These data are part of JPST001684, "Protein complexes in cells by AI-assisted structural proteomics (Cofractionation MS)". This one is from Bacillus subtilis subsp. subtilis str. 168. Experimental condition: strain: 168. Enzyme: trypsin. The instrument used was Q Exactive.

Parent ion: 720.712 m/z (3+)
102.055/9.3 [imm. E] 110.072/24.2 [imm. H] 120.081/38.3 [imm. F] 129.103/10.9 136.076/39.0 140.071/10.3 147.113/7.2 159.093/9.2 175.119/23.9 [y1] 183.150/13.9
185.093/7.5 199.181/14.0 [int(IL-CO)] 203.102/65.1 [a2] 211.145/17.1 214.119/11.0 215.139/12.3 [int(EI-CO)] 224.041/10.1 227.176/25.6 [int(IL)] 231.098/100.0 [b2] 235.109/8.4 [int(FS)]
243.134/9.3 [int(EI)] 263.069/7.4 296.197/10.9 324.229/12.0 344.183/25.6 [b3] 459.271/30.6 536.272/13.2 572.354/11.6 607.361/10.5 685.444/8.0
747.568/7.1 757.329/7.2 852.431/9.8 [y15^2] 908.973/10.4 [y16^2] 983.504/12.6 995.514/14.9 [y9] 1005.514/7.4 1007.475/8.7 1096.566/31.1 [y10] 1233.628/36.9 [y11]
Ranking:
* TEILLEDIHTESGFSISIR (confidence 90%)
Modified residues: none; From protein: Sucrose-6-phosphate hydrolase (sacA, P07819); Location: 371-389; Taxon: Bacillus subtilis; Residues the ladder does not order: T1-E2, L5-I8, E11-I18